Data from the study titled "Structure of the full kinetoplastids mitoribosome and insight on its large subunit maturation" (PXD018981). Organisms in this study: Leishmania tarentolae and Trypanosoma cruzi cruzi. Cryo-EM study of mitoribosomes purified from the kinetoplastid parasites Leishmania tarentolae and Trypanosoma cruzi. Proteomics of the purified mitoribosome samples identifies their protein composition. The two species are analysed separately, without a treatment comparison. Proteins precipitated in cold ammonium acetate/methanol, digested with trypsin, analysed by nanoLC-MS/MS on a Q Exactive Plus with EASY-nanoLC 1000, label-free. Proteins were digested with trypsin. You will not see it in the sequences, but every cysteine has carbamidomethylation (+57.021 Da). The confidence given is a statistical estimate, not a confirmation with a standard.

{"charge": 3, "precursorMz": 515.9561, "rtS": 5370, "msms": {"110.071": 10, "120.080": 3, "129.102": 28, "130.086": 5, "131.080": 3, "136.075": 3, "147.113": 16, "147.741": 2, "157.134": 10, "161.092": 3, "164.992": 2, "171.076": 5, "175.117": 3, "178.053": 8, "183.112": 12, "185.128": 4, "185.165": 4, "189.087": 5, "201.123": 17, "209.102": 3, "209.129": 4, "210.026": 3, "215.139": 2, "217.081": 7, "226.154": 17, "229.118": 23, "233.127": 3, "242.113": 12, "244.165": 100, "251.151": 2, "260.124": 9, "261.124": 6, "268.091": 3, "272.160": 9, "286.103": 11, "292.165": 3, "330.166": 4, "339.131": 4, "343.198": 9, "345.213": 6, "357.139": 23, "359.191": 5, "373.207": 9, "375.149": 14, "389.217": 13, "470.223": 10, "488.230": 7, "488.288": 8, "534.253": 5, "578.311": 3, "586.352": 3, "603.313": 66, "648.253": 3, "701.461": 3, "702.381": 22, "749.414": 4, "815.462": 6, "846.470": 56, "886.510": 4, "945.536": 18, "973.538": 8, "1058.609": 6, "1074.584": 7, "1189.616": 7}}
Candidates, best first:
1. LDTSAIVPYKVDPK	0.50
2. IDTSAIVPYKVDPK	0.50
Measured neutral mass: 1544.846 Da
Assignments under the best match:
ion	m/z
y1-H2O	129.102
y1-NH3	130.086
imm(Y)	136.075
y1	147.113
a2	201.123
y2-H2O	226.154
b2	229.118
int TSA-H2O	242.113
y2	244.165
int TSA	260.124
int SAI	272.160
b3	330.166
int KVD	343.198
y3	359.191
int TSAI	373.207
int DTSA	375.149
int PYK	389.217
b5-H2O	470.223
b5	488.230
int VPYK	488.288
y5	586.352
int PYKVD	603.313
y6	749.414
y7	846.470
y8	945.536
y9	1058.609